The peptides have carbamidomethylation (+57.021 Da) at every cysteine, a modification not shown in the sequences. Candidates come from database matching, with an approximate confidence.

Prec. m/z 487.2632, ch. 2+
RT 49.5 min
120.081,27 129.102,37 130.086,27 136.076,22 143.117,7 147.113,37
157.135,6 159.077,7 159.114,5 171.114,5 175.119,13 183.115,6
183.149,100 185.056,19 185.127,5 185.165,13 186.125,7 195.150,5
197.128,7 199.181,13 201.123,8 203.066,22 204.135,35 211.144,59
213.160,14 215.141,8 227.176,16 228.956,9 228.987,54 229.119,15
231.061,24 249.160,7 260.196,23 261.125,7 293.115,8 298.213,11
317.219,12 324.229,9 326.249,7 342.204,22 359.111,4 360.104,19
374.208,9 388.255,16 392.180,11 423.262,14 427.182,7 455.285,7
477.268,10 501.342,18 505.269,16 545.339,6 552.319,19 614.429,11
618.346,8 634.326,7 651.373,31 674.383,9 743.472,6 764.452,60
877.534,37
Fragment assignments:
ion	m/z
y1-H2O	129.102
y1-NH3	130.086
y1	147.113
y2-H2O	186.125
a2	203.066
y2	204.135
b2	231.061
LLA internal	298.213
y3	317.219
b3	360.104
y4	388.255
y5	501.342
y6	614.429
y7	743.472
Proposed sequence: DDELLAIGK (confidence 99%)
Molecular formula: C42H72N10O16; Precursor error: -1.0 ppm; Bond coverage: 7 of 8; Neutral mass: 972.512 Da; Residues the ladder does not order: none

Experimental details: Cleavage enzyme: trypsin. Spectra were recorded on Orbitrap Exploris 480 using HCD fragmentation.